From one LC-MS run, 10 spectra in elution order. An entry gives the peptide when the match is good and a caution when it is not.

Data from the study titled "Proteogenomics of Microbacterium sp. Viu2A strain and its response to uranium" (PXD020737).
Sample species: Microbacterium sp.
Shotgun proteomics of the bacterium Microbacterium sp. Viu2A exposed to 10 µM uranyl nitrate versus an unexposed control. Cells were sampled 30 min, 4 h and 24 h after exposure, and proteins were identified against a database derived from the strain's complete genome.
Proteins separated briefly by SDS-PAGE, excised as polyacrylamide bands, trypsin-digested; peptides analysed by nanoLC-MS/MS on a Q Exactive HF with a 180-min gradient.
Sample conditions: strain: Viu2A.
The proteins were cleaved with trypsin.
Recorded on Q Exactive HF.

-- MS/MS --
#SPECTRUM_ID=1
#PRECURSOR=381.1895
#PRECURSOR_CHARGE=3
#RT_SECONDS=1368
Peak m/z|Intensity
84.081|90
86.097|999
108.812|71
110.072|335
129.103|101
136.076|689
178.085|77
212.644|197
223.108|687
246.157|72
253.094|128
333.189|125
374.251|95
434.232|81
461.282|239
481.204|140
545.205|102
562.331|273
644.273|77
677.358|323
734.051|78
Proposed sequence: unassigned

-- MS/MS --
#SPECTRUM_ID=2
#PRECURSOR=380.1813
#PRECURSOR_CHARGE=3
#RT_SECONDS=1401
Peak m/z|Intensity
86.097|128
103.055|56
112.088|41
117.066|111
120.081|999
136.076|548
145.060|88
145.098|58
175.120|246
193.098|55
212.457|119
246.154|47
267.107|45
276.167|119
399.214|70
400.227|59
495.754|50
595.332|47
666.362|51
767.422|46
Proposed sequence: not identified

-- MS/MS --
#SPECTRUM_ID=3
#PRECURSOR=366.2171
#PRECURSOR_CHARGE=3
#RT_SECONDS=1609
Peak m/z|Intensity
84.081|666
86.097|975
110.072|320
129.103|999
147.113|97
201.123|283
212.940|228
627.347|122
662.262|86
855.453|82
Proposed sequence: LSTALEHVVK, 60%
Fragment ions: 84.081 immonium K-NH3, 86.097 immonium L/I, 110.072 immonium H, 129.103 y1-H2O, 147.113 y1, 201.123 b2

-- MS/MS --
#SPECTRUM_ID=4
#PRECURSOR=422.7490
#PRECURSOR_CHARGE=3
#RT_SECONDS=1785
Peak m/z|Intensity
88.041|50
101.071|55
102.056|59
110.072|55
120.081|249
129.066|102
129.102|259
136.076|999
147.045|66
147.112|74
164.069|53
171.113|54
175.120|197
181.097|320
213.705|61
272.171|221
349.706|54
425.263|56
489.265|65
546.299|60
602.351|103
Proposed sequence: unidentified

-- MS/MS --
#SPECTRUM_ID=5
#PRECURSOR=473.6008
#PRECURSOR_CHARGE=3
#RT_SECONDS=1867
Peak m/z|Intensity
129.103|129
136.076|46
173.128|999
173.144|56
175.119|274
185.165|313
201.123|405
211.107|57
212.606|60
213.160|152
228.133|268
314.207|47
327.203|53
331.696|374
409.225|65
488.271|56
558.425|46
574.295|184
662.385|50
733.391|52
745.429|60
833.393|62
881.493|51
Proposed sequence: SILVQTDPRPHR, 90%
Fragment ions: 173.128 a2, 175.119 y1, 185.165 internal-LV-CO, 201.123 b2, 213.160 internal-LV, 228.133 internal-VQ, 314.207 b3, 331.696 y5++, 488.271 internal-PRPH, 662.385 y5

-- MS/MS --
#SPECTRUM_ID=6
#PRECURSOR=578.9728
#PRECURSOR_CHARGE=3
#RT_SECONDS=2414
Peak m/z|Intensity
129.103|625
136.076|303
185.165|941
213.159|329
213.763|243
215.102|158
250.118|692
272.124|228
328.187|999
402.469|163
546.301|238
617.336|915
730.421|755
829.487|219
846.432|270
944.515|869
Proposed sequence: KSALFNSGAEAVENAVK, 60%
Fragment ions: 129.103 y1-H2O, 730.421 y7

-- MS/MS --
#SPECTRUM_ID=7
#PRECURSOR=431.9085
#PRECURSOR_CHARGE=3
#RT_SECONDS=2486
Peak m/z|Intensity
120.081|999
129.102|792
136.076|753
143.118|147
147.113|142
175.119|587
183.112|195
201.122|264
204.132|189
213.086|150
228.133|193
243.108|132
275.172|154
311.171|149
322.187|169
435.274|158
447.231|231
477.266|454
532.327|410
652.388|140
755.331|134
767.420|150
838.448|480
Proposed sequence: no confident match

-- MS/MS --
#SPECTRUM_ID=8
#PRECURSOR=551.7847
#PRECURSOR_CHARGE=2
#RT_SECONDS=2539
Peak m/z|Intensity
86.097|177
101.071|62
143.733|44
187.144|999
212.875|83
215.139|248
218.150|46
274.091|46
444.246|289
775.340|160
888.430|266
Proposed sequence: TLIDTDPEAK, 90%
Fragment ions: 86.097 immonium L/I, 187.144 a2, 215.139 b2, 218.150 y2, 444.246 y4, 775.340 y7, 888.430 y8

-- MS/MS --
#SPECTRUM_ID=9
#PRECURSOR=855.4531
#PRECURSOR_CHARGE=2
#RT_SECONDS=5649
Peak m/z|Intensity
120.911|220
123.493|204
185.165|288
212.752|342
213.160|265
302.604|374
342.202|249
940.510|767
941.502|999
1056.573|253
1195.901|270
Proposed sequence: VLELAEDPSLPELER, 60%
Fragment ions: 185.165 a2, 213.160 b2, 342.202 b3, 940.510 y8

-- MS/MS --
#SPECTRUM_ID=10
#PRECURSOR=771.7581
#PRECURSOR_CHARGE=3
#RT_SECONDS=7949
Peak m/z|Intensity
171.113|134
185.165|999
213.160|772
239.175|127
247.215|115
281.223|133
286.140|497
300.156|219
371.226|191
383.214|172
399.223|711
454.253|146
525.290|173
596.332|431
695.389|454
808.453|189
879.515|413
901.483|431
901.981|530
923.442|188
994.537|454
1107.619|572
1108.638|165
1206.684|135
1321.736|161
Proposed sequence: unidentified